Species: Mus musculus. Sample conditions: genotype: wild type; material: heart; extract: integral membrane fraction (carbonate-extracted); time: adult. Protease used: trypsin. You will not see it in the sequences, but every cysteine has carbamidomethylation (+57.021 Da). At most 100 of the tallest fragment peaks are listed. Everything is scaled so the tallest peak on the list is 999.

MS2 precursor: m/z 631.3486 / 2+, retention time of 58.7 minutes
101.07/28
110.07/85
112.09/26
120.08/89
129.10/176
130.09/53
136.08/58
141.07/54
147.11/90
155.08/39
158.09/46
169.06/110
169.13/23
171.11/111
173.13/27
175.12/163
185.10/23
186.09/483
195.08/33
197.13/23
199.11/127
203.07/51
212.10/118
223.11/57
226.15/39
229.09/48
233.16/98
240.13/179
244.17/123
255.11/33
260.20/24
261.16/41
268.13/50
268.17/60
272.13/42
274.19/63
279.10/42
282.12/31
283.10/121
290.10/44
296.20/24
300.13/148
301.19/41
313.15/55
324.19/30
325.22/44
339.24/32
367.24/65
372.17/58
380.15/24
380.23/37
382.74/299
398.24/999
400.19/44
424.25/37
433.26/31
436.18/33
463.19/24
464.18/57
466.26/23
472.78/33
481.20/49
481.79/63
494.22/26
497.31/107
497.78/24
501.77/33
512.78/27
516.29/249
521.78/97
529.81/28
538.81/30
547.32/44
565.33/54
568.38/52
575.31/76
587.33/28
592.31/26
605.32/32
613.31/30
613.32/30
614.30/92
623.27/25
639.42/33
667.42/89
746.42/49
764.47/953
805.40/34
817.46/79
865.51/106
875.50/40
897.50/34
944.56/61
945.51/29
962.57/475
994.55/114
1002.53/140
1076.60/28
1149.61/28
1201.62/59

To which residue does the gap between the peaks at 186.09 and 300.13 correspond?
Observed 114.04, residue mass 114.04, matched to asparagine (N).

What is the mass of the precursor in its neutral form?
1260.683 Da, which is the difference m/z − 1.00728 multiplied by 2.

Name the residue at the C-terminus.
K = lysine.

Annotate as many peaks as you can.
147.11 (y1) | 244.17 (y2) | 301.19 (y3) | 398.24 (y4) | 497.31 (y5) | 667.42 (y7) | 764.47 (y8) | 382.74 (y8²⁺) | 865.51 (y9) | 433.26 (y9²⁺) | 962.57 (y10) | 481.79 (y10²⁺) | 1076.60 (y11) | 538.81 (y11²⁺) | 186.09 (b2) | 300.13 (b3) | 129.10 (y1-H2O) | 130.09 (y1-NH3) | 226.15 (y2-H2O) | 380.23 (y4-H2O) | 424.25 (y9-H2O²⁺) | 944.56 (y10-H2O) | 472.78 (y10-H2O²⁺) | 529.81 (y11-H2O²⁺) | 169.06 (b2-NH3) | 282.12 (b3-H2O) | 283.10 (b3-NH3) | 380.15 (b4-NH3) | 481.20 (b5-NH3) | 158.09 (a2) | 272.13 (a3) | 155.08 (internal-PG) | 169.13 (internal-VP-CO) | 171.11 (internal-GL) | 197.13 (internal-VP) | 199.11 (internal-PT) | 212.10 (internal-NP) | 229.09 (internal-NN) | 268.17 (internal-PGL) | 313.15 (internal-NPT) | 367.24 (internal-PGLV) | 466.26 (internal-PTPGL) | 565.33 (internal-PTPGLV)

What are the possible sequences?
1) ANNPTPGLVPGPK, probability 0.99

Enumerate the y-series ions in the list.
y1, y2, y3, y4, y5, y7, y8, y9, y10 and y11.

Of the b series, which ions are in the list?
b2 and b3.

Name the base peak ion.
m/z 398.24: y4, the last 4 residues (PGPK), charge 1+.

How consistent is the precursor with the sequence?
The error is 0.0 ppm relative to the theoretical m/z of 631.3486.